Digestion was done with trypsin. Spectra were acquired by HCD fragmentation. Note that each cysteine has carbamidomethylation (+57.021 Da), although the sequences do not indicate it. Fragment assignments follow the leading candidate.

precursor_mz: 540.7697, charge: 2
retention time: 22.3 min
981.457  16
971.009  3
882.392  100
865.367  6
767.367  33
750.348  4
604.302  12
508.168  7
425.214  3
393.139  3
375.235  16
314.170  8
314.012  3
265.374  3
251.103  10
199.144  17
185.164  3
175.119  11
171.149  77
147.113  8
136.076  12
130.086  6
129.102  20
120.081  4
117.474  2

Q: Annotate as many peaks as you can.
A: 136.076 (Imm-Y); 171.149 (a2); 175.119 (y1); 199.144 (b2); 314.170 (b3); 375.235 (y3); 393.139 (internal-DYN); 508.168 (internal-DYND); 604.302 (y5); 750.348 (y6-NH3); 767.367 (y6); 865.367 (y7-NH3); 882.392 (y7); 981.457 (y8)

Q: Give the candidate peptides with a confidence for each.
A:
1. VVDYNDLSR, 99%

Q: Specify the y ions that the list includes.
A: y1, y3, y5, y6, y7 and y8.

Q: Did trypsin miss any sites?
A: It has none.